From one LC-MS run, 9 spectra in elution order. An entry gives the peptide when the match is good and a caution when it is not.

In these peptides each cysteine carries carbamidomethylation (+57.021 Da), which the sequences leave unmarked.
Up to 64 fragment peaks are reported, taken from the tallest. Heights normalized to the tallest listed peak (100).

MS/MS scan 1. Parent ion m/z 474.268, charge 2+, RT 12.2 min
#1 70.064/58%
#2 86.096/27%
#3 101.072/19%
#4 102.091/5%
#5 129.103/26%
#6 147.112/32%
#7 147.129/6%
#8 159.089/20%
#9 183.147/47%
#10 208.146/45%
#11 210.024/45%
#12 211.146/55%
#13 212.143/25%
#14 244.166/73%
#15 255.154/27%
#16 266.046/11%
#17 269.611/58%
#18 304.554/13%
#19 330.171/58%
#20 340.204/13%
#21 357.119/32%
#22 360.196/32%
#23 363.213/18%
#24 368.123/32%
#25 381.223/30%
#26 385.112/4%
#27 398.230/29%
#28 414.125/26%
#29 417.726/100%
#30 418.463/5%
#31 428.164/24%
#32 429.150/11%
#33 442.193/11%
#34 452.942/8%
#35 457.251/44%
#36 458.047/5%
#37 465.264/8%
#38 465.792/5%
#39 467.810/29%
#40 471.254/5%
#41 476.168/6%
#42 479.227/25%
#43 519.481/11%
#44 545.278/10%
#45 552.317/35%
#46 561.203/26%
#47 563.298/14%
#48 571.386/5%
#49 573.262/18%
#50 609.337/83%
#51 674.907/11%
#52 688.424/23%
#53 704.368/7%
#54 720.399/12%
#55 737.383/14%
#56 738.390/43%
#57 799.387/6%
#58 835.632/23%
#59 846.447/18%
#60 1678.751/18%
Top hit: LPQLDHPK, secure, 99%
Neutral mass: 946.521 Da
Ion assignments: 417.726 = y7(2+), 609.337 = y5, 244.166 = y2, 70.064 = imm(P), 211.146 = b2, 183.147 = a2, 147.112 = y1, 360.196 = y6-18(2+), 381.223 = y3, 86.096 = imm(L/I), 129.103 = y1-18, 479.227 = y4-17, 101.072 = imm(Q), 363.213 = y3-18, 737.383 = y6, 465.264 = prec-18(2+), 704.368 = b6

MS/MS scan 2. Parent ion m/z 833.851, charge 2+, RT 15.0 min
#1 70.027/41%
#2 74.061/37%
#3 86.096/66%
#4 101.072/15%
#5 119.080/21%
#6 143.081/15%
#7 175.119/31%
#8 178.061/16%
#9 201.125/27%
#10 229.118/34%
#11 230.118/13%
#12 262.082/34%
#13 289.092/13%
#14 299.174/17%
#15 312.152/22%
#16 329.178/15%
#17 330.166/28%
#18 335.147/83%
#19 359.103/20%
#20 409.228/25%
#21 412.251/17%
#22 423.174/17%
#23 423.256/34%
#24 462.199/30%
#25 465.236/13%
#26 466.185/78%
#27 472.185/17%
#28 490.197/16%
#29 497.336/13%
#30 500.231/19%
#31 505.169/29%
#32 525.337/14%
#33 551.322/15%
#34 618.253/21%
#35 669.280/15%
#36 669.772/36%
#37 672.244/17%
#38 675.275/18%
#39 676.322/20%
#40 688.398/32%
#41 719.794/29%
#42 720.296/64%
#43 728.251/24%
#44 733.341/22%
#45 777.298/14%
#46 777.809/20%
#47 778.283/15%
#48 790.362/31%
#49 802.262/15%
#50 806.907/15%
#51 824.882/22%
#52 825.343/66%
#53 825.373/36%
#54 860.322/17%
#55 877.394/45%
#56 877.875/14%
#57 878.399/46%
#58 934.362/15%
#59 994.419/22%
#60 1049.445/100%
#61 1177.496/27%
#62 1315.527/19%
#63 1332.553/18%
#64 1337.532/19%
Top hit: IDTCQGDSGGPLMCR, secure, 99%
Neutral mass: 1665.687 Da
Ion assignments: 1049.445 = y10, 335.147 = y2, 466.185 = y3, 825.343 = prec-17(2+), 86.096 = imm(L/I), 878.399 = y8 M+1, 877.394 = y8, 74.061 = imm(T), 229.118 = b2, 262.082 = internal TC, 790.362 = y7, 175.119 = y1, 462.199 = a4, 719.794 = y13(2+), 505.169 = internal DTCQ, 330.166 = b3, 1177.496 = y11, 201.125 = a2, 312.152 = b3-18, 733.341 = y6, 618.253 = b5, 676.322 = y5, 1315.527 = b13-17, 1337.532 = y12, 675.275 = b6, 1332.553 = b13, 472.185 = b4-18, 860.322 = b8-17, 490.197 = b4, 934.362 = b9, 669.280 = y12(2+), 101.072 = imm(Q), 777.298 = y14(2+), 230.118 = b2 M+1

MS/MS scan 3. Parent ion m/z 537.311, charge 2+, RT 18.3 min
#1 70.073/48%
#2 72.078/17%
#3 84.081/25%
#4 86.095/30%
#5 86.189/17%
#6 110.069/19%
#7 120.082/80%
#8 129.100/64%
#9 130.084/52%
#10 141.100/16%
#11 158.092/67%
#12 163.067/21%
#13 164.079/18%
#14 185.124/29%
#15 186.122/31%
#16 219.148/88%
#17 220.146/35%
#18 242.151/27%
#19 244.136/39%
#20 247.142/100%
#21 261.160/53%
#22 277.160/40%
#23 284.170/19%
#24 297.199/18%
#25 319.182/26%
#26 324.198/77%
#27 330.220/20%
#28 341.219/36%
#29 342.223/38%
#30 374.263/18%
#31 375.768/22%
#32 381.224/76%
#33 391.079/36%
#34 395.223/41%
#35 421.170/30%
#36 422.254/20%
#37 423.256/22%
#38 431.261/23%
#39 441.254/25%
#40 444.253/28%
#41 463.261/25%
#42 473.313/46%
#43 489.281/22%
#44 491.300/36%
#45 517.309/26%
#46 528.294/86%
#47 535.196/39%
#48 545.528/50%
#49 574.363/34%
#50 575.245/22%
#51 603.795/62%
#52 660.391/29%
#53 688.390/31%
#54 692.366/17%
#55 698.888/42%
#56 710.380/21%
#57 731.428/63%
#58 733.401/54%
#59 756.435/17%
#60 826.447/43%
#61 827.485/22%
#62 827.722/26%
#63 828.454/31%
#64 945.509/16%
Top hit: KGVGFPFPPK, probable, 95%
Neutral mass: 1072.607 Da
Ion assignments: 120.082 = imm(F), 324.198 = b4-18, 733.401 = b7, 130.084 = y1-17, 395.223 = y7(2+), 341.219 = y3, 186.122 = b2, 84.081 = imm(K-17), 489.281 = b5, 72.078 = imm(V), 945.509 = y9

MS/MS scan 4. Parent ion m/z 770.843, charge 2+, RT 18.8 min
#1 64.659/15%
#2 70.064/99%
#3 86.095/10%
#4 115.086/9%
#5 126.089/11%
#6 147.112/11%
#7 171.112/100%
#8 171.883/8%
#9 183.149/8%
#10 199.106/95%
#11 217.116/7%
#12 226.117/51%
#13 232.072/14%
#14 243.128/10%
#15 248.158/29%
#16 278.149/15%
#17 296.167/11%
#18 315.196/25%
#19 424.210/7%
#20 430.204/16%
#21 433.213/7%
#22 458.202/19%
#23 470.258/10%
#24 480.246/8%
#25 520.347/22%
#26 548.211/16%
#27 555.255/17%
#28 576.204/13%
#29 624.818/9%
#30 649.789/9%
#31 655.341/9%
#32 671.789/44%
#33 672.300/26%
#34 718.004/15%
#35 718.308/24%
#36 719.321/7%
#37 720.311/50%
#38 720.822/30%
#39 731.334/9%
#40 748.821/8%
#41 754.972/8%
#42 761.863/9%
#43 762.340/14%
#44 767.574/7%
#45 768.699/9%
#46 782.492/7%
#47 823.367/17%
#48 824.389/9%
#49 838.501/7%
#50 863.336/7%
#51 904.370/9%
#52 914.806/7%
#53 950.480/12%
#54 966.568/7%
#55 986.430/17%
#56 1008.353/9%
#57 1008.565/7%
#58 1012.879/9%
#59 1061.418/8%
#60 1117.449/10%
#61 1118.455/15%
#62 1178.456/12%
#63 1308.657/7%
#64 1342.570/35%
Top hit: TPPQMYPMDTMTK, secure, 99%
Neutral mass: 1539.671 Da
Ion assignments: 171.112 = a2, 70.064 = imm(P), 199.106 = b2, 226.117 = internal PQ, 720.311 = y12(2+), 671.789 = y11(2+), 1342.570 = y11, 248.158 = y2, 718.308 = b6, 986.430 = y8, 555.255 = b5, 823.367 = y7, 278.149 = b3-18, 762.340 = prec-17(2+), 147.112 = y1, 1117.449 = y9, 1061.418 = b9, 480.246 = y4, 424.210 = b4

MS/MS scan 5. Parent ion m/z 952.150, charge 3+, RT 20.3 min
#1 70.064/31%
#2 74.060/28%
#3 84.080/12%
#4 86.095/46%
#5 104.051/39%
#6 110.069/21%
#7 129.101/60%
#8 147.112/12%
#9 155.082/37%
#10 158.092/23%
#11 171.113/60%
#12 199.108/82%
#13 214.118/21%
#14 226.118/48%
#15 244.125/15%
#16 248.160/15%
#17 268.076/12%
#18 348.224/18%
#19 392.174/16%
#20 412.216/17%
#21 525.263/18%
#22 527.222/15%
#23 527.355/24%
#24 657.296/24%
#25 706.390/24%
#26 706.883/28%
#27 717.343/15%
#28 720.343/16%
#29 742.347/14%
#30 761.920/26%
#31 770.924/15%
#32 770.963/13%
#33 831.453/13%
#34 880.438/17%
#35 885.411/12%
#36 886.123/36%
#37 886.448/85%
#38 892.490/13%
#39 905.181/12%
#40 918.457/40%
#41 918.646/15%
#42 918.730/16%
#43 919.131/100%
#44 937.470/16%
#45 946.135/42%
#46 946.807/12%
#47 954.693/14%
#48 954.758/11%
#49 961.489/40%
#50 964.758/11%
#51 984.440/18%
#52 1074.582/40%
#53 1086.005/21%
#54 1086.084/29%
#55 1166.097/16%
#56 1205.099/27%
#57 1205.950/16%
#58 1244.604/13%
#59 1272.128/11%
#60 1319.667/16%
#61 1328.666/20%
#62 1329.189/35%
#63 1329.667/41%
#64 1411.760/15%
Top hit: TPPQTCPMASMIKPPTQTRPAAMITK, probable, 90%
Neutral mass: 2853.428 Da
Ion assignments: 199.108 = b2, 129.101 = y1-18, 171.113 = a2, 86.095 = imm(L/I), 946.135 = prec-18(3+), 104.051 = imm(M), 70.064 = imm(P), 74.060 = y1(2+), 761.920 = y14-17(2+), 706.390 = y13(2+), 1328.666 = y24(2+), 525.263 = b5, 984.440 = b9, 1319.667 = y24-18(2+), 1411.760 = y13, 248.160 = y2, 892.490 = y16(2+), 147.112 = y1, 84.080 = imm(K-17)

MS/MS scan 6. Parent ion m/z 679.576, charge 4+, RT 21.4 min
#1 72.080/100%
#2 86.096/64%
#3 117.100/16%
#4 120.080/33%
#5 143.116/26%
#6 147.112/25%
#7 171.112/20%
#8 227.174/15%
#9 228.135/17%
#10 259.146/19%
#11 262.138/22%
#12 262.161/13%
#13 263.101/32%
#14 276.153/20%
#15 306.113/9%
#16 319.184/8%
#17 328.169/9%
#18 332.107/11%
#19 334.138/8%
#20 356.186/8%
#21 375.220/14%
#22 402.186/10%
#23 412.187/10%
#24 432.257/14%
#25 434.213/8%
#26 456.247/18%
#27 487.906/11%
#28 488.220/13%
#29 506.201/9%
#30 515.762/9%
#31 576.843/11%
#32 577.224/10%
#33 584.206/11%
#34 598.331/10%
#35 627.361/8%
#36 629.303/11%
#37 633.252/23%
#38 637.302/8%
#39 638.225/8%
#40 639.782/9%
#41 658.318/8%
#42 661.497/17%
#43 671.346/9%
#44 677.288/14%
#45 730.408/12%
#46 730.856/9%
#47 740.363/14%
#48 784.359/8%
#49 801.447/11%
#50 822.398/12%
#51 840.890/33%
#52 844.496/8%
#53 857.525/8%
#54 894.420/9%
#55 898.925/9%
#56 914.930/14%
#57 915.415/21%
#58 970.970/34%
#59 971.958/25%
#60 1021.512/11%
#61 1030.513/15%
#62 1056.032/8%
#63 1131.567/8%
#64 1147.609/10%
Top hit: VAFDGDAVLFSDESDHIAKEHGLDK, probable, 90%
Neutral mass: 2714.275 Da
Ion assignments: 72.080 = imm(V), 86.096 = imm(L/I), 970.970 = y17(2+), 840.890 = y15(2+), 120.080 = imm(F), 263.101 = internal FD, 143.116 = a2, 147.112 = y1, 262.138 = y2, 276.153 = y7(3+), 171.112 = b2, 375.220 = y3, 332.107 = internal SDE, 1147.609 = y10, 730.856 = y13-18(2+), 1056.032 = y19(2+), 334.138 = internal AFD

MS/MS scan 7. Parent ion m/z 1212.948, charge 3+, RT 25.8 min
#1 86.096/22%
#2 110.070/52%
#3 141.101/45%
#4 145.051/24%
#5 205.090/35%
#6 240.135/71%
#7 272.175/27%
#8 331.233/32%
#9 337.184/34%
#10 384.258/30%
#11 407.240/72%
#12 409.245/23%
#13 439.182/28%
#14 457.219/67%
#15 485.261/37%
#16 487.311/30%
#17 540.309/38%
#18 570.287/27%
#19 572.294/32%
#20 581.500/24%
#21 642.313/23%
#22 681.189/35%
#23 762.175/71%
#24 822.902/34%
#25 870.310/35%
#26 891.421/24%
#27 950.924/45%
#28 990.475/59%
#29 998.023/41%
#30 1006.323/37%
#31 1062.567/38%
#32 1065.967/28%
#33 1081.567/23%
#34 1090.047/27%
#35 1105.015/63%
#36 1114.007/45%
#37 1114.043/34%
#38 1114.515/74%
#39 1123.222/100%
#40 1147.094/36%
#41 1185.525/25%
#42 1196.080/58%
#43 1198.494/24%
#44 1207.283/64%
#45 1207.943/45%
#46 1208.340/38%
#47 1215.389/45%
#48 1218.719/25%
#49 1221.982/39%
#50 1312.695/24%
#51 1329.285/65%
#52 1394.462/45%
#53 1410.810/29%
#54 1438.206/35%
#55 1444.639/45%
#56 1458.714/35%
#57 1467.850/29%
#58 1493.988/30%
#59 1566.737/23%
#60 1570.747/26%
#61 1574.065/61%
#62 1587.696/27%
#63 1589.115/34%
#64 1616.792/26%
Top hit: LGVHPTSCHGWIIGEHGDSSVPLWSGVNVAGVALK, uncertain, 60%
Neutral mass: 3635.822 Da
Ion assignments: 1123.222 = y32(3+), 1114.515 = b21(2+) M+1, 407.240 = b4, 1207.283 = prec-17(3+), 1105.015 = b21-18(2+), 110.070 = imm(H), 1114.007 = b21(2+), 1458.714 = b13, 822.902 = b15(2+), 331.233 = y3, 487.311 = y5, 1410.810 = y14, 1090.047 = y22(2+), 891.421 = b16(2+), 1081.567 = y22-17(2+), 1566.737 = b30-18(2+), 86.096 = imm(L/I)

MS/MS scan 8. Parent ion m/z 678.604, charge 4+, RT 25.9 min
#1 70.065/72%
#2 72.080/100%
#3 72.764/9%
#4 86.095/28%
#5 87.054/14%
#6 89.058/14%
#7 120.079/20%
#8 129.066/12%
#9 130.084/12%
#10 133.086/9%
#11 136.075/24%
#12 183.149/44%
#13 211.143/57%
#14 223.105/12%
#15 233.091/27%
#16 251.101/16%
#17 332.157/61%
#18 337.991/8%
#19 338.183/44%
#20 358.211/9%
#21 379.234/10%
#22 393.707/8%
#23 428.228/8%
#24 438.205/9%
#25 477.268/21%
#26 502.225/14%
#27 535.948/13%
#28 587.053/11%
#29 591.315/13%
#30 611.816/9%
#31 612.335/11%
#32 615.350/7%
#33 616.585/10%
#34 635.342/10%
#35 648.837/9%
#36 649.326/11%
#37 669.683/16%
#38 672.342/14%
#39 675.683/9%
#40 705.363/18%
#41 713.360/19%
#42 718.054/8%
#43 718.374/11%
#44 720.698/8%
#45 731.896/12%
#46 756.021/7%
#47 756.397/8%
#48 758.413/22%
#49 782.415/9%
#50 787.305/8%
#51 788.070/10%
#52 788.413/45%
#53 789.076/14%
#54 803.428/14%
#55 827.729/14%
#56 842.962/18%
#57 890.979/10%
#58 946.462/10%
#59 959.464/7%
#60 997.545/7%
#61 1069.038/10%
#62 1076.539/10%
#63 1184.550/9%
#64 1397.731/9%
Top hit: YSVPLFIDGNPVLLSHHNVVGDYR, probable, 90%
Neutral mass: 2710.387 Da
Ion assignments: 72.080 = imm(V), 70.065 = imm(P), 332.157 = b3-18, 211.143 = internal PL, 183.149 = internal PL-28, 338.183 = y2, 86.095 = imm(L/I), 233.091 = b2-18, 136.075 = imm(Y), 120.079 = imm(F), 705.363 = y12(2+), 251.101 = b2, 87.054 = imm(N), 803.428 = y14(2+), 535.948 = y14(3+), 223.105 = a2, 788.070 = y21(3+), 946.462 = y17(2+), 1076.539 = y19(2+), 648.837 = y11(2+), 1397.731 = b13-18, 358.211 = internal PLF, 959.464 = y8

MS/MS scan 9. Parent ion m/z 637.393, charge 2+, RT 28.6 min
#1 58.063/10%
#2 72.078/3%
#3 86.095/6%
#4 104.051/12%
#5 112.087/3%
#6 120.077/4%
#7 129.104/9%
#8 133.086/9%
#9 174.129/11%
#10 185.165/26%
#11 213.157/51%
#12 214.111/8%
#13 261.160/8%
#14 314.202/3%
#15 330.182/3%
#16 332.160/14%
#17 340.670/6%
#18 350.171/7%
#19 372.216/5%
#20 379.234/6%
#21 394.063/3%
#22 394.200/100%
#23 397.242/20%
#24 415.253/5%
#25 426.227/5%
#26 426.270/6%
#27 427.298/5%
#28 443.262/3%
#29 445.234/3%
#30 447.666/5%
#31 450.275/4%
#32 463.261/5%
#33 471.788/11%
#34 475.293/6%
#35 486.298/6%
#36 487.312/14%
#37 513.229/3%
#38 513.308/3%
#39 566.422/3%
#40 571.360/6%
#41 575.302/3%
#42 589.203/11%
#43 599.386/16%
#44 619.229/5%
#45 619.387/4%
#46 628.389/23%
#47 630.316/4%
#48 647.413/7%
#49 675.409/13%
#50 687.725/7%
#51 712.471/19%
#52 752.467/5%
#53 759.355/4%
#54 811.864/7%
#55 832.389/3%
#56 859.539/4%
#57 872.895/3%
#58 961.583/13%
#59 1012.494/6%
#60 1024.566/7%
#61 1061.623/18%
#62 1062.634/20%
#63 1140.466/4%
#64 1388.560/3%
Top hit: VITTFLLPLTR, secure, 99%
Neutral mass: 1272.771 Da
Ion assignments: 213.157 = b2, 185.165 = a2, 628.389 = prec-18(2+), 1062.634 = y9 M+1, 397.242 = b4-18, 712.471 = y6, 1061.623 = y9, 599.386 = y5, 332.160 = internal TTF-18, 675.409 = b6, 471.788 = y8-18(2+), 350.171 = internal TTF, 647.413 = a6, 86.095 = imm(L/I), 486.298 = y4, 415.253 = b4, 372.216 = y3-17, 120.077 = imm(F), 859.539 = y7, 314.202 = b3, 112.087 = imm(R-17), 72.078 = imm(V)

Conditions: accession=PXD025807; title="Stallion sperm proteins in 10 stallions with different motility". The sample originates from Equus caballus. Split-sample study of stallion ejaculates: each ejaculate from 10 stallions was analysed as fresh spermatozoa and, from a second aliquot, as frozen-thawed spermatozoa. Label-free proteomics was used to find proteins that discriminate fresh from cryopreserved sperm and relate to motility. Recorded for this sample: material: spermatozoa; method: reversed-phase UHPLC, positive ESI, Q-TOF, auto MS/MS, label-free. Peptides were generated by digestion with trypsin. Precursors were fragmented using CID.